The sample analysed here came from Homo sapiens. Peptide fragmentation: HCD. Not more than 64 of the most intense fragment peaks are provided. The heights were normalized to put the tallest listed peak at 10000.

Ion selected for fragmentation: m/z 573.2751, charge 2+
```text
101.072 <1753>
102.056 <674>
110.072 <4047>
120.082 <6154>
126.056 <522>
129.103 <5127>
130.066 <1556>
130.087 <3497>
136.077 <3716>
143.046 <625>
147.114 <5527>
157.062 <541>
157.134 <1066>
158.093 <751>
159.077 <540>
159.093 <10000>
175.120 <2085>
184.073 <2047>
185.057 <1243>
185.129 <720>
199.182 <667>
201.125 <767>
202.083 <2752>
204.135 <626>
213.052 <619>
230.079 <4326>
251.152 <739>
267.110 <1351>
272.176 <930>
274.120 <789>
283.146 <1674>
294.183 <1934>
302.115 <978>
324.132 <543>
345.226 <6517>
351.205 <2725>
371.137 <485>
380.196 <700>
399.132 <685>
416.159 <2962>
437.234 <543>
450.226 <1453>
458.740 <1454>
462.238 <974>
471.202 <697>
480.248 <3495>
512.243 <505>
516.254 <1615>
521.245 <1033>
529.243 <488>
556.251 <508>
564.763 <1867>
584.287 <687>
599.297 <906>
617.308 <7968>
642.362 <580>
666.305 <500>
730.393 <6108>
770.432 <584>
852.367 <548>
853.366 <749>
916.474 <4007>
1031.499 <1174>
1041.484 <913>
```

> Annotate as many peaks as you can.
147.114 is y1 +K; 294.183 is y2 +F; 351.205 is y3 +G; 480.248 is y4 +E; 617.308 is y5 +H; 730.393 is y6 +L; 916.474 is y7 +W; 458.740 is y7++; 1031.499 is y8 +D; 516.254 is y8++; 230.079 is b2 +ND; 416.159 is b3 +W; 529.243 is b4 +L; 666.305 is b5 +H; 852.367 is b7 +EG; 129.103 is y1-H2O; 130.087 is y1-NH3; 462.238 is y4-H2O; 599.297 is y5-H2O; 450.226 is y7-NH3++; 213.052 is b2-NH3; 399.132 is b3-NH3; 202.083 is a2; 564.763 is precursor-NH3++; 251.152 is internal LH; 267.110 is internal HE; 274.120 is internal DW-CO; 302.115 is internal DW; 324.132 is internal HEG; 380.196 is internal LHE; 437.234 is internal WLH; 471.202 is internal HEGF; 102.056 is imm E; 110.072 is imm H; 120.082 is imm F; 159.093 is imm W

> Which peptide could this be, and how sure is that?
NDWLHEGFK (prob. 0.99)